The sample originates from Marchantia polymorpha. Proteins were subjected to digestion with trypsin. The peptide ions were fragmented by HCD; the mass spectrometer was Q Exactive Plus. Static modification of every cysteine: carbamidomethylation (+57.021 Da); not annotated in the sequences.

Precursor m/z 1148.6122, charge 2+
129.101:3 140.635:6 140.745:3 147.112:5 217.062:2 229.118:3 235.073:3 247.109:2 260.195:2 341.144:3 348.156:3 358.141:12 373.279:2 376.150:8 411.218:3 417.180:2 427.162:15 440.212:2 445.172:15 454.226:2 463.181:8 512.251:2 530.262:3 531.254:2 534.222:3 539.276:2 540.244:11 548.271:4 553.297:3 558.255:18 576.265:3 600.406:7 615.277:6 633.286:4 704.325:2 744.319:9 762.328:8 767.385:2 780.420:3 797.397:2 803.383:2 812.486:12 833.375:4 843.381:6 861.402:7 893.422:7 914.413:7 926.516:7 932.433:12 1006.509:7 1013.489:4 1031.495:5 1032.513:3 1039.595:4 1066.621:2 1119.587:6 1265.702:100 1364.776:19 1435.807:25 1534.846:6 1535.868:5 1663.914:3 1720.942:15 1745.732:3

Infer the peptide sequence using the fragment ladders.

The precursor's neutral mass is 2295.210 Da, given m/z 1148.6122 and charge 2+.

y ions in order from the C-terminus, measured from water plus a proton (19.018):
y1 147.112: +128.094 = K
y2 260.195: +113.083 = L/I
y3 373.279: +113.084 = L/I
y5 600.406: +227.127 = a gap that could be A + R, or L/I + N, or Q + V
y7 812.486: +212.080 = a gap that could be D + P
y8 926.516: +114.030 = N
y9 1039.595: +113.079 = L/I
y11 1265.702: +226.107 = a gap that could be E + P
y12 1364.776: +99.074 = V
y13 1435.807: +71.031 = A
y15 1663.914: +228.107 = a gap that could be D + L/I, or E + V, or M + P
y16 1720.942: +57.028 = G
Final y -> MH+: 575.28 = residues not identified by this step

Reading from the N-terminal end, the b series starts at a proton (1.007):
b2 229.118: +228.111 = a gap that could be D + L/I, or E + V, or M + P
b3 376.150: +147.032 = M(+15.99)
b4 463.181: +87.031 = S
b5 576.265: +113.084 = L/I
b6 633.286: +57.021 = G
b7 762.328: +129.042 = E
b8 861.402: +99.074 = V
b9 932.433: +71.031 = A
b10 1031.495: +99.062 = V

Combined: <228.111>M[Oxidation]SLGEVAV<226.107>LN<212.080><227.127>LLK. These steps give only the mass of each gap. Any L could be I.

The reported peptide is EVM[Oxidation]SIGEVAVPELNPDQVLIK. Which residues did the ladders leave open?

- EV: calculated 228.111, observed 228.111
- PE: calculated 226.095, observed 226.107
- PD: calculated 212.080, observed 212.080
- QV: calculated 227.127, observed 227.127
Its calculated mass is 2295.203 Da, and the precursor gives 2295.210.

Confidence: confident
Fragment annotation:
129.10  y1-H2O+
147.11  y1+
217.06  M[Oxidation]S-H2O internal
229.12  b2+
235.07  M[Oxidation]S internal
247.11  VM[Oxidation] internal
260.20  y2+
341.14  PDQ internal
348.16  a3+
358.14  b3-H2O+
373.28  y3+
376.15  b3+
440.21  LNPD internal
445.17  b4-H2O+
454.23  PELN internal
463.18  b4+
548.27  a5+
553.30  PDQVL internal
558.26  b5-H2O+
576.27  b5+
600.41  y5+
615.28  b6-H2O+
633.29  b6+
744.32  b7-H2O+
762.33  b7+
797.40  b8-CH4SO+
812.49  y7+
843.38  b8-H2O+
861.40  b8+
914.41  b9-H2O+
926.52  y8+
932.43  b9+
1013.49  b10-H2O+
1031.50  b10+
1039.60  y9+
1265.70  y11+
1364.78  y12+
1435.81  y13+
1534.85  y14+
1663.91  y15+
1720.94  y16+